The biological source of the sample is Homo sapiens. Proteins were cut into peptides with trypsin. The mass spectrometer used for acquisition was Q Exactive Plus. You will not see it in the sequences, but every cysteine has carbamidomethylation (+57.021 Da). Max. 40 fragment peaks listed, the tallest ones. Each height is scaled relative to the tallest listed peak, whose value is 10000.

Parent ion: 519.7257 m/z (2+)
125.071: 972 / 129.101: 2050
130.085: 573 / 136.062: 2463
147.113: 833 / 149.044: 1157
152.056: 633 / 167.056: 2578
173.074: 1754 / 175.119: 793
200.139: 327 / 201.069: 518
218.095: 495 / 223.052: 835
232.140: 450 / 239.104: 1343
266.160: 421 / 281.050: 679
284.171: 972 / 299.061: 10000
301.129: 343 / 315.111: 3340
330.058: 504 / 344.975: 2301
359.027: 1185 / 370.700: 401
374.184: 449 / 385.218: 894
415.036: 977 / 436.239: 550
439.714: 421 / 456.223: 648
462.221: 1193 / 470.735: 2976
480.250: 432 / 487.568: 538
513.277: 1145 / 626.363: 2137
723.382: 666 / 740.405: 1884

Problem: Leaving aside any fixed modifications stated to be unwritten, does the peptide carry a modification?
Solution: Yep: phosphorylation on S1.

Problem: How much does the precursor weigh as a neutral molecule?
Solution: 1037.437 Da, calculated as (m/z − 1.00728) × 2.

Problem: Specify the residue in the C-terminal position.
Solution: K, that is, lysine.

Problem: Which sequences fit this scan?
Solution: S(ph)MNIQTHK, 0.99

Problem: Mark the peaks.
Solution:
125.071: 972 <?> / 129.101: 2050 <y_1-18>
130.085: 573 <y_1-17> / 136.062: 2463 <?>
147.113: 833 <y_1> / 149.044: 1157 <?>
152.056: 633 <?> / 167.056: 2578 <?>
173.074: 1754 <?> / 175.119: 793 <?>
200.139: 327 <?> / 201.069: 518 <b_2-98>
218.095: 495 <?> / 223.052: 835 <?>
232.140: 450 <?> / 239.104: 1343 <?>
266.160: 421 <y_2-18> / 281.050: 679 <?>
284.171: 972 <y_2> / 299.061: 10000 <?>
301.129: 343 <?> / 315.111: 3340 <b_3-98>
330.058: 504 <?> / 344.975: 2301 <?>
359.027: 1185 <?> / 370.700: 401 <y_6^2>
374.184: 449 <?> / 385.218: 894 <y_3>
415.036: 977 <?> / 436.239: 550 <?>
439.714: 421 <?> / 456.223: 648 <?>
462.221: 1193 <?> / 470.735: 2976 <p-98^2>
480.250: 432 <?> / 487.568: 538 <?>
513.277: 1145 <y_4> / 626.363: 2137 <y_5>
723.382: 666 <y_6-17> / 740.405: 1884 <y_6>

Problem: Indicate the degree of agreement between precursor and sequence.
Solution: The m/z calculates to 519.7255, so the error is +0.3 ppm.

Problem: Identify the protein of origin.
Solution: Neuroblast differentiation-associated protein AHNAK (AHNAK, Q09666), residues 1571 to 1578.

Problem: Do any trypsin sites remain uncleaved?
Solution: Zero.

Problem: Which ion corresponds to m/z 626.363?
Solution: What appears at m/z 626.363 is y_5, namely the last 5 residues (IQTHK), charge 1+.